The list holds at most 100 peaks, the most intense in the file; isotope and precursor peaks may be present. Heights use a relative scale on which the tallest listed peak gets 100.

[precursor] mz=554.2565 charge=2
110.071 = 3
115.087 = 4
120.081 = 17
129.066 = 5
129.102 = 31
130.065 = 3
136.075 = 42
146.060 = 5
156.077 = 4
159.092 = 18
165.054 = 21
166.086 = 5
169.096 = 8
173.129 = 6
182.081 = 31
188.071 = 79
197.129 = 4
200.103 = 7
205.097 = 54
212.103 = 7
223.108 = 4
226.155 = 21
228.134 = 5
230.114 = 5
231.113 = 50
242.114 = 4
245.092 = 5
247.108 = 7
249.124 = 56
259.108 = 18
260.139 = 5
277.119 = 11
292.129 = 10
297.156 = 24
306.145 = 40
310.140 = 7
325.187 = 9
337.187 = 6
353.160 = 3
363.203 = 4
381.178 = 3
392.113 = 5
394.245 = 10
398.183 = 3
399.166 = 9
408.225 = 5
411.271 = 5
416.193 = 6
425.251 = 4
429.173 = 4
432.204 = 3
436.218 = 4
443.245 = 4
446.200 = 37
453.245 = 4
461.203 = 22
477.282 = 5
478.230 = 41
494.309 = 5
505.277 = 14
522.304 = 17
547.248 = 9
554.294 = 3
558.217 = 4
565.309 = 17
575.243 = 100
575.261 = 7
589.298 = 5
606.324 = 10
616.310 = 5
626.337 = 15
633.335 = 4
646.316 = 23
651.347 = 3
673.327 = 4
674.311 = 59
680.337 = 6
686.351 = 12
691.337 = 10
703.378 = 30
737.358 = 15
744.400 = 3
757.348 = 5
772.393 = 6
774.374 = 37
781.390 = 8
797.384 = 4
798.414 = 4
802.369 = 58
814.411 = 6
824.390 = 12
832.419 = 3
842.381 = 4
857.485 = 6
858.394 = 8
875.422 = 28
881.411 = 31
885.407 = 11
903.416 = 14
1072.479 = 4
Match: RSSDEVQTW, very high, 99%
Mods: none
Calculated monoisotopic mass: 1106.4993 Da
Mass error: -0.7 ppm
Bond coverage: 5 of 8
Protein's organism: Caenorhabditis elegans
Measured neutral mass: 1106.498 Da
Identified fragments: 205.097 y1 +W, 306.145 y2 +T, 446.200 b4, 575.243 b5 +E, 674.311 b6 +V, 802.369 b7 +Q, 903.416 b8 +T, 416.193 y3-H2O, 429.173 b4-NH3, 558.217 b5-NH3, 885.407 b8-H2O, 547.248 a5, 646.316 a6, 774.374 a7, 875.422 a8, 159.092 Imm-W

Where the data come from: Sample origin: Caenorhabditis elegans. Recorded for this sample: strain: syp-4::ha(ie29); gfp::cosa-1(meIs8); genotype: HA-tagged SYP-4, GFP-tagged COSA-1; material: meiotic nuclei from germline; time: young adult (48 hours after L1); medium: peptone-enriched nematode growth medium with E. coli OP50; treatment: bait: anti-HA antibody (SYP-4::HA); extract: anti-HA immunoprecipitation, in-gel digestion. Proteolysis: chymotrypsin.